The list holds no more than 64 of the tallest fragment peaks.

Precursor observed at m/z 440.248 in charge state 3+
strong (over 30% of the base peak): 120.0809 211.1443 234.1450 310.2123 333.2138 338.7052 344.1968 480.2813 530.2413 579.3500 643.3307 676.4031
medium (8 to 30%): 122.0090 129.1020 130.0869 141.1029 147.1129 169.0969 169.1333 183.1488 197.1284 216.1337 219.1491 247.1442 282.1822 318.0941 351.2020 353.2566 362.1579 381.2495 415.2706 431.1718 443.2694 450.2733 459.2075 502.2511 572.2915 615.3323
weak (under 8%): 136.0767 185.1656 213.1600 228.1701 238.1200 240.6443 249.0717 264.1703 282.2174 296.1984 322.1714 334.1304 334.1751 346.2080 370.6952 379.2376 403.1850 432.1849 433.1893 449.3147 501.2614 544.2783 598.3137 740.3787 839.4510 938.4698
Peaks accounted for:
147.1129	y(1) +K
234.1450	y(2) +S
333.2138	y(3) +V
480.2813	y(4) +F
240.6443	y(4)^2
579.3500	y(5) +V
676.4031	y(6) +P
338.7052	y(6)^2
169.0969	b(2) +AP
282.1822	b(3) +L
381.2495	b(4) +V
530.2413	b(5) +C[Methylthio]
643.3307	b(6) +L
740.3787	b(7) +P
839.4510	b(8) +V
129.1020	y(1)-H2O
130.0869	y(1)-NH3
216.1337	y(2)-H2O
264.1703	b(3)-H2O
141.1029	a(2)
353.2566	a(4)
502.2511	a(5)
615.3323	a(6)
169.1333	internal-PV-CO
183.1488	internal-PL-CO
185.1656	internal-LV-CO
197.1284	internal-PV
211.1443	internal-PL
213.1600	internal-LV
219.1491	internal-VF-CO
247.1442	internal-VF
249.0717	internal-VC[Methylthio]
310.2123	internal-PLV
334.1751	internal-FVS
344.1968	internal-PVF
362.1579	internal-LVC[Methylthio]
459.2075	internal-PLVC[Methylthio]
572.2915	internal-PLVC[Methylthio]L
120.0809	F immonium
Best candidate: APLVC[Methylthio]LPVFVSK 99%
Mods: methylthio (MMTS) blocking on C5
Molecular formula: C62H103N13O14S2
Theoretical neutral mass: 1317.7189 Da
Bond coverage: 10 of 11
Precursor neutral mass: 1317.722 Da
Order not shown by the fragments: A1-P2

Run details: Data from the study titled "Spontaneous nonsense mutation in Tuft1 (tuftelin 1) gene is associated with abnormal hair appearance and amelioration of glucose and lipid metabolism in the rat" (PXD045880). Organism of origin: Rattus norvegicus. Sample conditions: strain: BXH6 recombinant inbred; material: liver; genotype: wild type. Digestion enzyme: trypsin. Instrument and fragmentation method: Orbitrap Exploris 480, HCD.